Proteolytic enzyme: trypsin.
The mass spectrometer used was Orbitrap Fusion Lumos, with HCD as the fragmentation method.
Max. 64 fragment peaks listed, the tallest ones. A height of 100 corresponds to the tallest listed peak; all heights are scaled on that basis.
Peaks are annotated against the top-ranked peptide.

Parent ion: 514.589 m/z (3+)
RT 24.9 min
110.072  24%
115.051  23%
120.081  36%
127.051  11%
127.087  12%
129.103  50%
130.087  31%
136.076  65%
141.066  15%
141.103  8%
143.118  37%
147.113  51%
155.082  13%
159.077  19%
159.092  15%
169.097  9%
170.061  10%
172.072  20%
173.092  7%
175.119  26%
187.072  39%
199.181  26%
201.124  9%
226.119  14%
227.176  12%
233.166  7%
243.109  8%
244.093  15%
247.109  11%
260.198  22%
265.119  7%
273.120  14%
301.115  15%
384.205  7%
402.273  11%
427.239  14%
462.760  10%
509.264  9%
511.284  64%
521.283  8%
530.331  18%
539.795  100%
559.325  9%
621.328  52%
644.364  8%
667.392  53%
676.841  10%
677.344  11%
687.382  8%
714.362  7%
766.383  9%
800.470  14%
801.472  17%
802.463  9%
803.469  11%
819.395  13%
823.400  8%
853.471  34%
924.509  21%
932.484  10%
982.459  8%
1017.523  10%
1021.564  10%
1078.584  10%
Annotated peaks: y1+ +K = 147.113; y2+ +L = 260.198; y4+ +AA = 402.273; y5+ +Q = 530.331; y6+ +H = 667.392; y7+ +W = 853.471; y7++ = 427.239; y8+ +A = 924.509; y8++ = 462.760; y9+ +P = 1021.564; y9++ = 511.284; y10+ +G = 1078.584; y10++ = 539.795; y11++ +Y = 621.328; y13++ +GE = 714.362; b2+ +GG = 115.051; b3+ +G = 172.072; b4+ +E = 301.115; y1-H2O+ = 129.103; y1-NH3+ = 130.087; y12-H2O++ = 676.841; a4+ = 273.120; internal GP-CO = 127.087; internal PA-CO = 141.103; internal GP = 155.082; internal GE-CO = 159.077; internal PA = 169.097; internal GE = 187.072; internal GPA = 226.119; internal GGE = 244.093; H immonium = 110.072; Y immonium = 136.076; W immonium = 159.092; y12-H2O++ isotope = 677.344
Proposed sequence: GGGEYGPAWHQAALK, probability 99%
Mods: none
Bonds covered: 12 of 14
Residues the ladder does not order: none